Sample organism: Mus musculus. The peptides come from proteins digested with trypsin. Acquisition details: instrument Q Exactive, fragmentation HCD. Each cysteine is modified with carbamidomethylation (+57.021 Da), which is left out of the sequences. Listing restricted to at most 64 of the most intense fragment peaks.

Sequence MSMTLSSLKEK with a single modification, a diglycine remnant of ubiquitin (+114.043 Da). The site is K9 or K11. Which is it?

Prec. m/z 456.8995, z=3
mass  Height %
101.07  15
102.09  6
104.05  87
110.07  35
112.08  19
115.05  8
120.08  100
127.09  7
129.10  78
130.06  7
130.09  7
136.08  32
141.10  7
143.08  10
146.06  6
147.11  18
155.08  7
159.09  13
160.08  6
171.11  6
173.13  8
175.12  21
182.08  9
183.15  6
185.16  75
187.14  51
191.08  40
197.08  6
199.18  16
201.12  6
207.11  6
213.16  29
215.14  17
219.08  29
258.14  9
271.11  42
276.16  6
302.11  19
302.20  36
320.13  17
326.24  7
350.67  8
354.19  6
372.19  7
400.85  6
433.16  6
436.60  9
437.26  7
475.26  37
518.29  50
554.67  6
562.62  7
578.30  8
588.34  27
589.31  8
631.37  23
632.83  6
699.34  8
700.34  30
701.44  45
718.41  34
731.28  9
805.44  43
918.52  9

Supporting ion data: y1 at 147.11 and y2 at 276.16. Fit: K9, not K11. The modification is placed on K9, which gives MSMTLSSLK(gg)EK.

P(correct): 98%
Peak identities: {"104.05": "M immonium", "129.10": "y1-H2O", "130.09": "y1-NH3", "147.11": "y1", "191.08": "a2", "219.08": "b2", "258.14": "y2-H2O", "276.16": "y2", "302.11": "int SMT-H2O", "320.13": "int SMT", "433.16": "b4-H2O", "518.29": "y3", "631.37": "y4", "718.41": "y5", "805.44": "y6", "918.52": "y7"}